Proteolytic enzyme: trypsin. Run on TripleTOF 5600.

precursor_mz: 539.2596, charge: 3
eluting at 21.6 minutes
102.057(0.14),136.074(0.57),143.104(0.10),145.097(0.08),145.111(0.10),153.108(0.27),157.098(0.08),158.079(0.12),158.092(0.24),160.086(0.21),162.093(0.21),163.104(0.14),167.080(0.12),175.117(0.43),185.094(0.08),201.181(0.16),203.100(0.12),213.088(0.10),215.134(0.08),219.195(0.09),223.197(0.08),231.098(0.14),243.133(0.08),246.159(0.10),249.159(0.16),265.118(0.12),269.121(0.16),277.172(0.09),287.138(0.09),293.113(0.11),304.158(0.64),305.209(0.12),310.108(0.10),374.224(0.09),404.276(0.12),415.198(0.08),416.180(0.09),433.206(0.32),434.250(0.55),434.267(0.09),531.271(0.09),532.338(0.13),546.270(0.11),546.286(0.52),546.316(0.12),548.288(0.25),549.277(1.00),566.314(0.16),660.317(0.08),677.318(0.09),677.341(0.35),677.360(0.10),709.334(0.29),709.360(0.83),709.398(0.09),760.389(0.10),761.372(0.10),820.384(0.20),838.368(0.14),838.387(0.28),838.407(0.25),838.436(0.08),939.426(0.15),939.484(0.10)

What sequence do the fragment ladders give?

With m/z 539.2596 and charge 3+, the precursor has a neutral mass of 1614.757 Da.

The y ions, taken from the C-terminus, build up from water plus a proton (19.018):
y1 175.117: +156.099 = R
y2 304.158: +129.041 = E
y3 433.206: +129.048 = E
y4 546.286: +113.080 = L/I
y5 709.360: +163.074 = Y
y6 838.387: +129.027 = E
y7 939.426: +101.039 = T
Gap from the last y ion to MH+: 676.34 = unidentified residues

The b series goes from the N-terminus, and its starting value is a proton (1.007):
b1 434.250: +433.243 = E with the terminal +304.21
b2 549.277: +115.027 = D
b3 677.341: +128.064 = Q

The peptide comes out as [+304.2054]-EDQTEYLEER, calculated mass 1614.768 Da. The mass differences alone cannot distinguish L from I.

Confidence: very strong
Ion assignments: [(136.07, "Y immonium"), (158.09, "y1-NH3"), (175.12, "y1"), (243.13, "internal-LE"), (287.14, "y2-NH3"), (304.16, "y2"), (305.21, "intact tag"), (415.20, "y3-H2O"), (416.18, "y3-NH3"), (433.21, "y3"), (434.25, "b1"), (531.27, "b2-H2O"), (546.29, "y4"), (549.28, "b2"), (660.32, "b3-NH3"), (677.34, "b3"), (709.36, "y5"), (760.39, "b4-H2O"), (761.37, "b4-NH3"), (820.38, "y6-H2O"), (838.39, "y6"), (939.43, "y7")]